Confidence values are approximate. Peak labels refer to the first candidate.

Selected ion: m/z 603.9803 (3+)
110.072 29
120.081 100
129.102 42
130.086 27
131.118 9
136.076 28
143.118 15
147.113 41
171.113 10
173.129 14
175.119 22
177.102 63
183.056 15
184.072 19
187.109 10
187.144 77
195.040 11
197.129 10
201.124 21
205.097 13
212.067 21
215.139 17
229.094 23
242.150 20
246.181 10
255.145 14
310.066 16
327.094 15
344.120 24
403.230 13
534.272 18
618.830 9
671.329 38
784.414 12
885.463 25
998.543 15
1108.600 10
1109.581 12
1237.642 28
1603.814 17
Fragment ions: H immonium at 110.07 | y1-H2O at 129.10 | y1-NH3 at 130.09 | y1 at 147.11 | LT-CO internal at 187.14 | LT-H2O internal at 197.13 | y2-NH3 at 201.12 | b2-NH3 at 212.07 | LT internal at 215.14 | b2 at 229.09 | LQ internal at 242.15 | b3-NH3 at 327.09 | b3 at 344.12 | y4 at 403.23 | y5 at 534.27 | y11-H2O²⁺ at 618.83 | y6 at 671.33 | y7 at 784.41 | y8 at 885.46 | y9 at 998.54 | y10-H2O at 1108.60 | y10-NH3 at 1109.58 | y11-NH3 at 1237.64
Suggested sequence: NNDVLQQLTIHMANAK, probability 99%
Mods: none
Chemical formula: C76H128N24O25S
Theoretical neutral mass: 1808.9203 Da
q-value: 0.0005
Precursor neutral mass: 1808.919 Da

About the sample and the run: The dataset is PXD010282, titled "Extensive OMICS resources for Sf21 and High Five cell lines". Species in the dataset: Spodoptera frugiperda and Trichoplusia ni. The sample: strain: Sf21; material: cells; extract: tryptic peptides, high pH reversed-phase prefractionated; method: MaxQuant Andromeda peak list, HCD FTMS. Proteins were digested with trypsin. Note that fragments of known charge are reported as if singly charged.